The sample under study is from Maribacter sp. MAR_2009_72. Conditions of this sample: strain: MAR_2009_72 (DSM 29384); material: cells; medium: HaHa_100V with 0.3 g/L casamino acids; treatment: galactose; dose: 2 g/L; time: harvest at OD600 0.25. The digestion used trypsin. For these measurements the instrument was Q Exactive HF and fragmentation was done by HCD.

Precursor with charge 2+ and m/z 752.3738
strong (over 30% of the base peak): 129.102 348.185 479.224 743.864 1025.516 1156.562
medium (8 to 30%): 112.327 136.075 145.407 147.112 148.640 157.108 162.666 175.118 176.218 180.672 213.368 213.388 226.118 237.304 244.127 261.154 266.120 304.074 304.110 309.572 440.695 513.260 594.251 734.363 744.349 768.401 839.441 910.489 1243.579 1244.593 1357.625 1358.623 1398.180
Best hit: RPVMGNIAADMSNK
Conf.: 90%
Close rivals: none close
PTMs: none
Chemical formula: C61H106N20O20S2
Calculated mass: 1502.7334 Da
Cleavages seen: 6 of 13
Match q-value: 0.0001
Order taken from the database: R1-A8
What each peak is:
129.10 → y1-H2O+
147.11 → y1+
244.13 → y2-NH3+
261.15 → y2+
348.19 → y3+
479.22 → y4+
513.26 → b10++
594.25 → y5+
743.86 → prec-NH3++
839.44 → b8+
910.49 → b9+
1025.52 → b10+
1156.56 → b11+
1243.58 → b12+
1357.63 → b13+
1358.62 → b13+ isotope